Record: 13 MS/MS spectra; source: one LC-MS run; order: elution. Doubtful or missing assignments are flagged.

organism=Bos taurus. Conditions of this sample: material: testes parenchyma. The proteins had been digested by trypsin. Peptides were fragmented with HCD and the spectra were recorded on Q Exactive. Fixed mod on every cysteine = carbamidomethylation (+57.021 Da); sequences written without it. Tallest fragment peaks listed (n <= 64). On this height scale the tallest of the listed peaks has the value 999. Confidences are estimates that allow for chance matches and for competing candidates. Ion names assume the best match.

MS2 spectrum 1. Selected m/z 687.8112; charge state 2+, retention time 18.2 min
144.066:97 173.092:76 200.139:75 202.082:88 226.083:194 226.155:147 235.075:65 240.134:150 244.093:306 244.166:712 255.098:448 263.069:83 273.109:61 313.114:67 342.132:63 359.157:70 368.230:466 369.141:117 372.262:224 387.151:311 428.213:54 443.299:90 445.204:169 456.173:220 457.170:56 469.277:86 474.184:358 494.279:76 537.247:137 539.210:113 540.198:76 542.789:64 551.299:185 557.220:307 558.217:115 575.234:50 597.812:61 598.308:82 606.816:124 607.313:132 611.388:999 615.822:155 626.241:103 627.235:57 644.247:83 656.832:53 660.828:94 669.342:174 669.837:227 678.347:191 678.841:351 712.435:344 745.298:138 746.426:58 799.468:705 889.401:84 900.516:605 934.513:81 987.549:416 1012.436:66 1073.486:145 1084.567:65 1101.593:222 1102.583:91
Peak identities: 889.401 y8; 445.204 y8++; 1073.486 y10; 537.247 y10++; 173.092 b2
Assignment: TAEPSPEQDGTSR (strong)

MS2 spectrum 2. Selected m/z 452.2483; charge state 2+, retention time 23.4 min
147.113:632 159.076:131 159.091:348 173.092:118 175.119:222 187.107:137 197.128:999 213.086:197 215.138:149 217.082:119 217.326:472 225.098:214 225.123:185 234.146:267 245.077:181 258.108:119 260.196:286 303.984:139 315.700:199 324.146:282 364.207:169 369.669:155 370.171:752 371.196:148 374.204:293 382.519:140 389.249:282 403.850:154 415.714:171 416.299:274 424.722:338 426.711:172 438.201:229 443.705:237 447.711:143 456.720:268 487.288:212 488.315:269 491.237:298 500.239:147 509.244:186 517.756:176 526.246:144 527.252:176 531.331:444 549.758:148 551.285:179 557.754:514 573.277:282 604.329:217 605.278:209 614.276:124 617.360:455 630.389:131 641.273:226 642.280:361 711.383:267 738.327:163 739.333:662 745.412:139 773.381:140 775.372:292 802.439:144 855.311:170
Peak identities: 175.119 y1; 389.249 y3; 488.315 y4; 617.360 y5; 745.412 y6; 802.439 y7; 159.076 b2; 364.207 y6-H2O++
Assignment: TGQEVLTR (strong)

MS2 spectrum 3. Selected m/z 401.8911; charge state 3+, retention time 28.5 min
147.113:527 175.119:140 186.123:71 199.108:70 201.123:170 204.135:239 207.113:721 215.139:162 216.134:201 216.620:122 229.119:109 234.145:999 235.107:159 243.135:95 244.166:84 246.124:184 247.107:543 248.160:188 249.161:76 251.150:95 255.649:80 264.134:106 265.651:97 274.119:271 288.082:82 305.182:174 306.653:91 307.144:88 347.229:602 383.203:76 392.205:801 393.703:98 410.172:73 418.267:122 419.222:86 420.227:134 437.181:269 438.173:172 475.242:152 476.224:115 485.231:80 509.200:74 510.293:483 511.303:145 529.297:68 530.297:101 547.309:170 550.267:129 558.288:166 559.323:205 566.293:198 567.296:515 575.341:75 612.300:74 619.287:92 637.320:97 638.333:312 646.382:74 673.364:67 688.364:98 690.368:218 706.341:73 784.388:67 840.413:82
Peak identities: 147.113 y1; 248.160 y2; 305.182 y3; 418.267 y4; 646.382 y6; 186.123 b2; 558.288 b6; 393.703 b8++; 201.123 y4-NH3++; 530.297 a6
Assignment: GKLSGDEVLGTK (moderate); else GKLSGDVELGTK (very weak)
The order of two neighbouring residues is in doubt.

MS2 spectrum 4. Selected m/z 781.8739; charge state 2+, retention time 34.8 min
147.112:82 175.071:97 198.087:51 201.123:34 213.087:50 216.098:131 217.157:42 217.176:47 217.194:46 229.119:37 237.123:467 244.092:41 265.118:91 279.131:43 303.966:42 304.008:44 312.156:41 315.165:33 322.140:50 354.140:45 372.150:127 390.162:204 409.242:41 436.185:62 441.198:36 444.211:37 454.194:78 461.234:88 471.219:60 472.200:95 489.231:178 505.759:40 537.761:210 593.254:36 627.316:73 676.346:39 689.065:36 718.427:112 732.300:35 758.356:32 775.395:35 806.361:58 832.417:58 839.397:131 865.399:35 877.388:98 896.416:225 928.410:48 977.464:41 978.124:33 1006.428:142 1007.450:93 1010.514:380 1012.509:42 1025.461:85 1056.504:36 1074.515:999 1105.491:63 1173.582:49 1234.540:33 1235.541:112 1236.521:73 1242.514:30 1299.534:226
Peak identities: 147.112 y1; 977.464 y8; 1074.515 y9; 537.761 y9++; 1173.582 y10; 175.071 b2; 390.162 b4; 489.231 b5; 1010.514 y9-CH4SO; 1056.504 y9-H2O; 505.759 y9-CH4SO++; 244.092 b3-H2O; 372.150 b4-H2O; 471.219 b5-H2O; 472.200 b5-NH3; 461.234 a5; 315.165 int(SQV)
Assignment: SSSQVPPM[+15.9949]LQETDK (strong)
Likely co-fragmented peptide: TYGGCEGPDAM[+15.9949]YVK (2+, m/z 782.33): 265.118 b2; 322.140 b3; 409.242 y3; 627.316 y5; 839.397 y7; 896.416 y8; 1025.461 y9; 1242.514 y11; 1299.534 y12

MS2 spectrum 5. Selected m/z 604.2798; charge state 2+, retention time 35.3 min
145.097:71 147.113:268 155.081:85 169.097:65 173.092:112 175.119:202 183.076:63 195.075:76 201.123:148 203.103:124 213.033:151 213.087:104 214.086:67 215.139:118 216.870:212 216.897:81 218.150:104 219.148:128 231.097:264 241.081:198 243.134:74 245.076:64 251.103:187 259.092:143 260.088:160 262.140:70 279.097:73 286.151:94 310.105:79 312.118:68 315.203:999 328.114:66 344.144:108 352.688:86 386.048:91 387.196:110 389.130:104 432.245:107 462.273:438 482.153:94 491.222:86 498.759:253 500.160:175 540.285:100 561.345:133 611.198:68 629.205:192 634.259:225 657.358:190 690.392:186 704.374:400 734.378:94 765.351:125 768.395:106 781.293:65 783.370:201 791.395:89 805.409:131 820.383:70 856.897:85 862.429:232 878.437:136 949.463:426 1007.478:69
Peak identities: 147.113 y1; 218.150 y2; 315.203 y3; 462.273 y4; 561.345 y5; 805.409 y7; 862.429 y8; 949.463 y9; 259.092 b2; 201.123 y2-NH3; 241.081 b2-H2O; 328.114 b3-H2O; 500.160 b5-H2O; 629.205 b6-H2O; 231.097 a2; 169.097 int(PA); 245.076 int(DE); 260.088 int(SGD); 344.144 int(DEV); 389.130 int(ESGD)
Assignment: EESGDEVFPAK (very strong)

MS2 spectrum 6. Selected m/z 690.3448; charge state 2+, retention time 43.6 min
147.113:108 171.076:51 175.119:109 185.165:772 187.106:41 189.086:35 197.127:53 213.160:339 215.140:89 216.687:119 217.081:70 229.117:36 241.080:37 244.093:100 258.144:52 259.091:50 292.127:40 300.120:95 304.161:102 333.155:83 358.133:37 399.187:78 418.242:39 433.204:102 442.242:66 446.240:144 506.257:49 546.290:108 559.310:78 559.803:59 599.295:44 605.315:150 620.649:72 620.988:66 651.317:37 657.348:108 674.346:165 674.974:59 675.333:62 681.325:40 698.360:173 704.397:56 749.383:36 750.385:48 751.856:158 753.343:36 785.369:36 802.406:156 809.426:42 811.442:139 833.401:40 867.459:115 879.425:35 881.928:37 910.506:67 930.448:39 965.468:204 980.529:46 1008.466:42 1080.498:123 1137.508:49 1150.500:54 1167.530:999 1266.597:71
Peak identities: 175.119 y1; 304.161 y2; 433.204 y3; 546.290 y4; 674.346 y5; 802.406 y6; 965.468 y7; 1080.498 y8; 1167.530 y9; 1266.597 y10; 213.160 b2; 1150.500 y9-NH3; 185.165 a2; 187.106 int(VS); 241.080 int(EE-H2O); 259.091 int(EE); 292.127 int(YQ)
Assignment: IVSDYQQLEER (very strong)

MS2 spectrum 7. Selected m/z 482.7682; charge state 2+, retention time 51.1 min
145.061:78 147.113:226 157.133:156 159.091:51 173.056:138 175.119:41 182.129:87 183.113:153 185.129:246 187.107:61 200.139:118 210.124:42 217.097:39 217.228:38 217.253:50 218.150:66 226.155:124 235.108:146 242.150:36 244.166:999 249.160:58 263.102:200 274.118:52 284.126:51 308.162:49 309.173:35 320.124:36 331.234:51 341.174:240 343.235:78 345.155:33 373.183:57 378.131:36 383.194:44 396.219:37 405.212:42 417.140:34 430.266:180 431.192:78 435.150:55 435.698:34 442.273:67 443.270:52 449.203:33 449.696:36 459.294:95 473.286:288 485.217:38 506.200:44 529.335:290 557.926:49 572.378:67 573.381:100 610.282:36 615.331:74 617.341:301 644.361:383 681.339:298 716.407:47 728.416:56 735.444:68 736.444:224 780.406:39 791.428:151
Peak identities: 175.119 y1; 681.339 y5; 341.174 y5++; 780.406 y6; 185.129 b2; 617.341 y5-CH4SO; 309.173 y5-CH4SO++; 716.407 y6-CH4SO; 157.133 a2
Assignment: ALVPM[+15.9949]YVR (strong)
Likely co-fragmented peptide: GDFDVSVPK (2+, m/z 482.24): 147.113 y1; 173.056 b2; 244.166 y2; 320.124 b3; 343.235 y3; 430.266 y4; 435.150 b4; 529.335 y5; 644.361 y6; 791.428 y7

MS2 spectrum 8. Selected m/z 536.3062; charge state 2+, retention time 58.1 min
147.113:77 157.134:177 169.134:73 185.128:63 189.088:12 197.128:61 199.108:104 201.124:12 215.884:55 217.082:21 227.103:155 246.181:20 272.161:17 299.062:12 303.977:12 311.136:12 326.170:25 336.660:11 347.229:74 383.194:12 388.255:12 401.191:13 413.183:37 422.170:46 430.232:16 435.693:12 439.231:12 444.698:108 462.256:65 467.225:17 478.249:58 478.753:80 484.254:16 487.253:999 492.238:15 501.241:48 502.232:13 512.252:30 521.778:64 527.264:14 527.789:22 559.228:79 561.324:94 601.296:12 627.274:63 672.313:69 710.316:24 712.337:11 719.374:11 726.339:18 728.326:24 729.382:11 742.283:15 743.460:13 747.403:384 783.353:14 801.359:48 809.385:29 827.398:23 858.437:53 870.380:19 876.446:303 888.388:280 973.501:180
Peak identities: 147.113 y1; 388.255 y4; 743.460 y7; 311.136 b3-H2O; 527.789 precursor-NH3++
Assignment: EAQELIGALK (moderate)
Likely co-fragmented peptide: VPEWVDTVK (2+, m/z 536.79): 197.128 b2; 246.181 y2; 326.170 b3; 347.229 y3; 462.256 y4; 512.252 b4; 561.324 y5; 747.403 y6; 827.398 b7; 876.446 y7; 973.501 y8

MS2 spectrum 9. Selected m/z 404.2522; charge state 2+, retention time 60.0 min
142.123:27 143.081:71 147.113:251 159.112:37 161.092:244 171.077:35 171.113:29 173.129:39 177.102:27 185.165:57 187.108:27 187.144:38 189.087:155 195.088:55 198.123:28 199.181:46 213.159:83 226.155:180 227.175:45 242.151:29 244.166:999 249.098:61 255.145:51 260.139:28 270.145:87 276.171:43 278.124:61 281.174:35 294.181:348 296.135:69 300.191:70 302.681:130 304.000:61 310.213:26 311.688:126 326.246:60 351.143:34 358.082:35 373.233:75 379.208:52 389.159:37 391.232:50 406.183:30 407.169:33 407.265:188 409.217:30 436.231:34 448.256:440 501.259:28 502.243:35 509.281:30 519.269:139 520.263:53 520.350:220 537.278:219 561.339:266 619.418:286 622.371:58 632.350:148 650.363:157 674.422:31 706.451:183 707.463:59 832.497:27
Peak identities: 147.113 y1; 294.181 y2; 407.265 y3; 520.350 y4; 619.418 y5; 310.213 y5++; 706.451 y6; 189.087 b2; 276.171 y2-H2O; 171.077 b2-H2O; 270.145 b3-H2O; 161.092 a2; 300.191 int(SVI); 326.246 int(VII)
Assignment: TSVIIFK (strong); else TSVILFK (very weak)
Mass alone cannot separate the I and L versions.
Likely co-fragmented peptide: LQHGTILGFPK (3+, m/z 404.24): 242.151 b2; 244.166 y2; 379.208 b3; 391.232 y3; 436.231 b4; 448.256 y4; 537.278 b5; 561.339 y5; 650.363 b6; 674.422 y6; 832.497 y8

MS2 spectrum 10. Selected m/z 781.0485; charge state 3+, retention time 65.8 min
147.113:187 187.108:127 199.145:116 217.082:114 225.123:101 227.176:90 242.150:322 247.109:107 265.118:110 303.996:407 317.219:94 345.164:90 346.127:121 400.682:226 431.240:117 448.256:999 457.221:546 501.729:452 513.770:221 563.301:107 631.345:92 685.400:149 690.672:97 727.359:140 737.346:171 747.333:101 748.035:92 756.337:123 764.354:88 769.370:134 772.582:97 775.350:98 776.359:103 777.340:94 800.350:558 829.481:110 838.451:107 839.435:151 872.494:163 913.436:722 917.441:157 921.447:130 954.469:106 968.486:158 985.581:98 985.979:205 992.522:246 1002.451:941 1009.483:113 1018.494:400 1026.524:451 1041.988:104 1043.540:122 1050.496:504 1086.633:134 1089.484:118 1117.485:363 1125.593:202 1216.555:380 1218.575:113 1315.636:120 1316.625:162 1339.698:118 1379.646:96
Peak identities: 147.113 y1; 431.240 y3; 776.359 y6; 1002.451 y8; 501.729 y8++; 1117.485 y9; 1216.555 y10; 1315.636 y11; 800.350 b7; 400.682 b7++; 913.436 b8; 457.221 b8++; 1026.524 b9; 513.770 b9++; 1125.593 b10; 563.301 b10++; 1339.698 b12; 1009.483 b9-NH3; 1089.484 b19-NH3++; 199.145 int(VV); 217.082 int(TD); 227.176 int(LL); 242.150 int(QL); 346.127 int(ETD)
Assignment: AREDEAQLLVVDPETDEHFK (strong)

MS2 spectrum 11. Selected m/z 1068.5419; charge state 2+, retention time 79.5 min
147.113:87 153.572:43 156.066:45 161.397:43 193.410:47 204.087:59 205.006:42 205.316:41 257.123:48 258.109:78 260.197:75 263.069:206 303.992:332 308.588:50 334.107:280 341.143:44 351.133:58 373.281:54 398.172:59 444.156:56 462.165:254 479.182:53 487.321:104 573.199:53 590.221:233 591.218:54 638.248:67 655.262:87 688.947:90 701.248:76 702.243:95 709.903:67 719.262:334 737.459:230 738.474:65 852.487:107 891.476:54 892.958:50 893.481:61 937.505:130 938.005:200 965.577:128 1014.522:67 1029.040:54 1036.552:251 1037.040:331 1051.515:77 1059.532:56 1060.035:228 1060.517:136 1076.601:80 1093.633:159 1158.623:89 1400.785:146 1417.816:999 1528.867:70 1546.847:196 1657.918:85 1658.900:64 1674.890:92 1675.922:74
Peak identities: 147.113 y1; 260.197 y2; 373.281 y3; 487.321 y4; 737.459 y6; 852.487 y7; 965.577 y8; 1093.633 y9; 1417.816 y12; 1546.847 y13; 1674.890 y14; 937.505 y16++; 263.069 b2; 334.107 b3; 462.165 b4; 590.221 b5; 719.262 b6; 1076.601 y9-NH3; 1400.785 y12-NH3; 1528.867 y13-H2O; 1657.918 y14-NH3; 893.481 y15-NH3++; 444.156 b4-H2O; 573.199 b5-NH3; 655.262 b6-CH4SO; 701.248 b6-H2O; 702.243 b6-NH3; 1059.532 precursor-H2O++; 1060.035 precursor-NH3++; 257.123 int(QQ); 258.109 int(QE); 341.143 int(EPN); 938.005 y16++ iso1
Assignment: M[+15.9949]DAQQEPNIQLDHLNLLK (very strong)

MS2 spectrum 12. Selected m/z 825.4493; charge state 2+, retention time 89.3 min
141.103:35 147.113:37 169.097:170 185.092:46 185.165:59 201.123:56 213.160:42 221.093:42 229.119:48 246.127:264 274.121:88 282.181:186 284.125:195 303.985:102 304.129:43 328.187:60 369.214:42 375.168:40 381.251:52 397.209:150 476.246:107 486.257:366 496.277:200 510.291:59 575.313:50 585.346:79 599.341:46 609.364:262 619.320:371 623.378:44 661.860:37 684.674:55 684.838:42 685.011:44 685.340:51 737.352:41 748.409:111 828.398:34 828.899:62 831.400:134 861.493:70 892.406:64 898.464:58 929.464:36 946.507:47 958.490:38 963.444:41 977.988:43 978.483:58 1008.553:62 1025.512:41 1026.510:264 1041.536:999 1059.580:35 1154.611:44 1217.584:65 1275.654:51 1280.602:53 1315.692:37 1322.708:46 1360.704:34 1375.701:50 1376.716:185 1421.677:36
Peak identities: 619.320 y5; 831.400 y7; 1041.536 y9; 1154.611 y10; 1322.708 y12; 661.860 y12++; 213.160 b2; 328.187 b3; 496.277 b5; 609.364 b6; 1360.704 b13-H2O; 185.165 a2; 282.181 int(PAI); 284.125 int(DPA); 397.209 int(LDPA)
Assignment: VLDPAIPIPDPYSPR (strong)
Likely co-fragmented peptide: CITDTLQELVNQSK (2+, m/z 824.91): 147.113 y1; 274.121 b2; 375.168 b3; 476.246 y4; 575.313 y5; 1375.701 y12

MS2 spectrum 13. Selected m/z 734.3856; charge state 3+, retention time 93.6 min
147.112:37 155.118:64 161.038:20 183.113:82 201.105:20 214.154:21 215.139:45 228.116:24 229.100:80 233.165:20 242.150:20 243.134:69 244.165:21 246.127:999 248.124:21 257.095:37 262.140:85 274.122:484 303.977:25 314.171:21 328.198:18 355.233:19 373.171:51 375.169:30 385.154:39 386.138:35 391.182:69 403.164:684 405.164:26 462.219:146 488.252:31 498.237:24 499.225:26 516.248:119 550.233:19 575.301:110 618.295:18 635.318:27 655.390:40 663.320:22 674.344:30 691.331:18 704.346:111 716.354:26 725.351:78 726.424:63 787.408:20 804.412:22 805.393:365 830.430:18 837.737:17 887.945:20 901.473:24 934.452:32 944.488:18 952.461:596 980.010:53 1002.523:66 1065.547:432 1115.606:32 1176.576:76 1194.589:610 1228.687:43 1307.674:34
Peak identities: 655.390 y7; 328.198 y7++; 830.430 y14++; 887.945 y15++; 944.488 y16++; 980.010 y17++; 243.134 b2; 314.171 b3; 215.139 a2
Assignment: LEALDQWYREELPAAIGAR (strong)
Likely co-fragmented peptide: CLELFTELAEDK (2+, m/z 734.36): 147.112 y1; 262.140 y2; 274.122 b2; 391.182 y3; 403.164 b3; 462.219 y4; 516.248 b4; 575.301 y5; 663.320 b5; 704.346 y6; 805.393 y7; 952.461 y8; 1065.547 y9; 1194.589 y10; 1307.674 y11